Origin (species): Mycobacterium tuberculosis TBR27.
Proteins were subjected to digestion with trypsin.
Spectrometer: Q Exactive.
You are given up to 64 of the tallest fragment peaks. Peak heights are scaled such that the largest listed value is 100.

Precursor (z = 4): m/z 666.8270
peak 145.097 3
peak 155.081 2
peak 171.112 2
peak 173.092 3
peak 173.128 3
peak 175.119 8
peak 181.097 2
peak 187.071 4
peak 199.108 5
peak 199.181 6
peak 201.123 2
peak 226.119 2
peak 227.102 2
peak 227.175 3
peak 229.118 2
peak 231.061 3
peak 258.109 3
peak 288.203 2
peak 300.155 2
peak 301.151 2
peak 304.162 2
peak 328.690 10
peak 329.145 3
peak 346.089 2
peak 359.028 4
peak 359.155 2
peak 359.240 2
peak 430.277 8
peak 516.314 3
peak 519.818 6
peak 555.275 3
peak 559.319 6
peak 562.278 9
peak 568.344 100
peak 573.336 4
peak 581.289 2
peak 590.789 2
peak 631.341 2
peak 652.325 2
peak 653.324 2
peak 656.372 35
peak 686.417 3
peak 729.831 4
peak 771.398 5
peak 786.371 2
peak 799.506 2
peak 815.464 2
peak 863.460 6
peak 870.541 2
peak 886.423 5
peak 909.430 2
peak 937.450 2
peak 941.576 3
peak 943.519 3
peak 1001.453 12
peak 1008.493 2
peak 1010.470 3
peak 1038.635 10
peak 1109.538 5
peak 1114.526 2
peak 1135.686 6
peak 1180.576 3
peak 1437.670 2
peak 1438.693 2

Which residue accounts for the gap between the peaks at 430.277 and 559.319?
The gap amounts to 129.042; the matching residue is glutamate (E) at residue mass 129.043.

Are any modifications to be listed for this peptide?
Yes. Modification(s): carbamidomethylation on C8.

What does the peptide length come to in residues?
26 residues.

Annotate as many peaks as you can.
* 175.119 = y1 +R
* 288.203 = y2 +L
* 359.240 = y3 +A
* 430.277 = y4 +A
* 559.319 = y5 +E
* 656.372 = y6 +P
* 328.690 = y6^2
* 771.398 = y7 +D
* 886.423 = y8 +D
* 1001.453 = y9 +D
* 1114.526 = y10 +I
* 173.092 = b2 +AT
* 359.155 = b4 +AD
* 1010.470 = b10
* 1109.538 = b11 +V
* 555.275 = b11^2
* 1180.576 = b12 +A
* 590.789 = b12^2
* 1437.670 = b15 +AGE
* 155.081 = b2-18
* 226.119 = b3-18
* 145.097 = a2
* 258.109 = int ADA
* 300.155 = int GEL
* 329.145 = int AAGE
* 346.089 = int DDD
* 1438.693 = b15 iso1

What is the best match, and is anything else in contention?
ATADAVAC(cam)HLVAAGELIDDDPEAALR (99%)

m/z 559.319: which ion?
m/z 559.319 is identified as y5, representing the last 5 residues (EAALR), charge 1+.

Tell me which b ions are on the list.
b2, b4, b10, b11, b12 and b15.

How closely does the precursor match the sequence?
Theoretical m/z = 666.8288, thus error = -2.7 ppm.

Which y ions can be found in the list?
y1, y2, y3, y4, y5, y6, y7, y8, y9 and y10.